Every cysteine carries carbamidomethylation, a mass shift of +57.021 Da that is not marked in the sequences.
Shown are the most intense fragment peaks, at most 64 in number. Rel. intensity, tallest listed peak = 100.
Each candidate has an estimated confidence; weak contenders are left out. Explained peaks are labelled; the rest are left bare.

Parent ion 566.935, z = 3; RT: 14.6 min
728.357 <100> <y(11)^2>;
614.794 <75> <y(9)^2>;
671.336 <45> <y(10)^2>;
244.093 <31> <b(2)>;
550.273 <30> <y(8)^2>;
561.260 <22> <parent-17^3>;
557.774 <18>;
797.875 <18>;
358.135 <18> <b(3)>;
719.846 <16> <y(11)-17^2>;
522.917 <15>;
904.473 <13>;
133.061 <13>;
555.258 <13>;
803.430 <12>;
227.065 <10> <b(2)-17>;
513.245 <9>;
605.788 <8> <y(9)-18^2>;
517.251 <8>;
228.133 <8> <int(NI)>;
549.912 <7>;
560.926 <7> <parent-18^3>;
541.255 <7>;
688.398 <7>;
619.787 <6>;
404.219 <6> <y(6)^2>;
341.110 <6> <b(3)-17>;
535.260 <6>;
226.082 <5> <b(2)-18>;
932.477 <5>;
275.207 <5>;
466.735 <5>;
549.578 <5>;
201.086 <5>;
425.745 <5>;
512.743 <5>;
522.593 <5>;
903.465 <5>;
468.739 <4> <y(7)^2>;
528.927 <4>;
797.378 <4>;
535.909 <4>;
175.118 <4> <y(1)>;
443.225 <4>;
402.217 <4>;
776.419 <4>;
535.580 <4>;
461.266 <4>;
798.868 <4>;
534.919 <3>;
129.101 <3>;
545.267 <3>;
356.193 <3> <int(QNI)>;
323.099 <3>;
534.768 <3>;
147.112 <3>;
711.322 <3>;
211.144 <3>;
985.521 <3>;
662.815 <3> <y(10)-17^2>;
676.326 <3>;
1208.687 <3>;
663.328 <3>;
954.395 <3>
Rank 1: DQNIEYEHQNPRR
Reliability: 99%
Modifications: none
Formula: C70H107N25O25
Explained intensity: 60%
Cleavages seen: 7 of 12
Order not shown by the fragments: D1-Q2, H8-R12

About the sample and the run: Sample conditions: run type: standard. The peptide ions were fragmented by HCD. Origin: chemical peptide synthesis.